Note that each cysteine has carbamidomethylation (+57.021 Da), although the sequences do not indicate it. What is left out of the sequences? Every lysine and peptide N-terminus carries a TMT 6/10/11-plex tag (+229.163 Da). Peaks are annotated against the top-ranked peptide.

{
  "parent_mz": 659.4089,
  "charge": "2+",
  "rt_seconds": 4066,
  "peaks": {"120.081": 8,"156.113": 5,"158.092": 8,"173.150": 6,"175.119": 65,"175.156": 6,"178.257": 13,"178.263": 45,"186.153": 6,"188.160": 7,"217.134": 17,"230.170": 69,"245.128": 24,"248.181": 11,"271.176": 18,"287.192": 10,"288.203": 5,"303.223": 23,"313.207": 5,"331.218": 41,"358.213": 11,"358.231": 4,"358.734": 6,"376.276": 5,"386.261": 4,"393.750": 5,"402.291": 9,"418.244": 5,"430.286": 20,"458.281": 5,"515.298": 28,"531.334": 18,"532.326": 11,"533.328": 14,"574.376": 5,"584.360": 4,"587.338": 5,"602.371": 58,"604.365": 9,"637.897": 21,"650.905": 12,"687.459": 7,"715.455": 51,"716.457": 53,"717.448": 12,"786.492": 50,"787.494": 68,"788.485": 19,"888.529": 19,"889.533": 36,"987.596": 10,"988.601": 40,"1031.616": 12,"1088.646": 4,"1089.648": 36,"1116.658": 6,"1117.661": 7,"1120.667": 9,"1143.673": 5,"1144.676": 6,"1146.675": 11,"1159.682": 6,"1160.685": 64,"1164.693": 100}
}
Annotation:
y1+ +R 175.119
y2+ +L 288.203
y4+ +PF 532.326
y8+ 888.529
y9+ +V 987.596
b1+ +T 331.218
b2+ +V 430.286
b3+ +T 531.334
b4+ +A 602.371
b5+ +L 715.455
b6+ +A 786.492
y1-NH3+ 158.092
y2-NH3+ 271.176
y3-NH3+ 418.244
y4-NH3+ 515.298
b4-H2O+ 584.360
a1+ 303.223
a2+ 402.291
a4+ 574.376
a5+ 687.459
int PF-CO 217.134
int PF 245.128
int PFL 358.213
Imm-F 120.081
intact tag 230.170
Proposed peptide: TVTALAPFLR
P(correct): 0.99
Other contenders: none in contention
PTMs: only the fixed ones; Elemental formula: C59[13C]4H105N14[15N]O15; Theoretical neutral mass: 1316.8019 Da; Explained intensity: 46%; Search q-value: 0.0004; Observed mass: 1316.803 Da; Residues whose order the peaks leave open: P7-F8

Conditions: Derived from Cricetulus griseus. Enzyme used for proteolysis: trypsin. Instrument and fragmentation method: Orbitrap Fusion Lumos, HCD.